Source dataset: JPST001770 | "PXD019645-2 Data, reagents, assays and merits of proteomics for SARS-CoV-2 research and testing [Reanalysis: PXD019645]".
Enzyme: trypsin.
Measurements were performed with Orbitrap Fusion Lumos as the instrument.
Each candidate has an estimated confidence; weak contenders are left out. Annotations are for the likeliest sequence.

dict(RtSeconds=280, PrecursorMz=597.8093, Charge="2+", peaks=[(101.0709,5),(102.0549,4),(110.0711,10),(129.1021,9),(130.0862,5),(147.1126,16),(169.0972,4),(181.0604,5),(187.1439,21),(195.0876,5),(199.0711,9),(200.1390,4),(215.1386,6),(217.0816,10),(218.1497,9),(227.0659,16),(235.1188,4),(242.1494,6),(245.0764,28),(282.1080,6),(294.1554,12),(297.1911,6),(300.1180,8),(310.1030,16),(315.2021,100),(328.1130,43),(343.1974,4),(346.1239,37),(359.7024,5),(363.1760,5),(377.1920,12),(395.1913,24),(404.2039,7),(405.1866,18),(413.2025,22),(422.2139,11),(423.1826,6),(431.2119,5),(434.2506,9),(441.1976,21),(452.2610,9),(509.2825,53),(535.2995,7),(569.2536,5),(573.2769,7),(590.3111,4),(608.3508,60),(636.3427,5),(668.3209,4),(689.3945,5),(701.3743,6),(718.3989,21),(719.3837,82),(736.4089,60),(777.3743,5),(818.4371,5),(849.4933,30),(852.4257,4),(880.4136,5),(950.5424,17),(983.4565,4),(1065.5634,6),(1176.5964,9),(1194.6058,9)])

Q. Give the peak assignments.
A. 101.0709 [immonium Q]; 102.0549 [a1]; 110.0711 [immonium H]; 129.1021 [y1-H2O]; 130.0862 [y1-NH3]; 147.1126 [y1]; 169.0972 [int PA]; 187.1439 [int TI-CO]; 195.0876 [int GH]; 200.1390 [y2-H2O]; 215.1386 [int TI]; 217.0816 [a2]; 218.1497 [y2]; 227.0659 [b2-H2O]; 235.1188 [int HP]; 242.1494 [int IQ]; 245.0764 [b2]; 294.1554 [int VGH]; 297.1911 [y3-H2O]; 315.2021 [y3]; 328.1130 [b3-H2O]; 343.1974 [int TIQ]; 346.1239 [b3]; 363.1760 [int GHPA]; 422.2139 [int QVGH]; 434.2506 [y4-H2O]; 441.1976 [b4-H2O]; 452.2610 [y4]; 509.2825 [y5]; 569.2536 [b5-H2O]; 608.3508 [y6]; 668.3209 [b6-H2O]; 719.3837 [y7-NH3]; 736.4089 [y7]; 849.4933 [y8]; 852.4257 [a8]; 880.4136 [b8]; 950.5424 [y9]; 1065.5634 [y10]; 1194.6058 [prec]

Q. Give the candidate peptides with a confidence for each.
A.
1. EDTIQVGHPAK (prob. 99%)

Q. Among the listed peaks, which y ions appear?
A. y1, y2, y3, y4, y5, y6, y7, y8, y9 and y10.

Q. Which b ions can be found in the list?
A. b2, b3 and b8.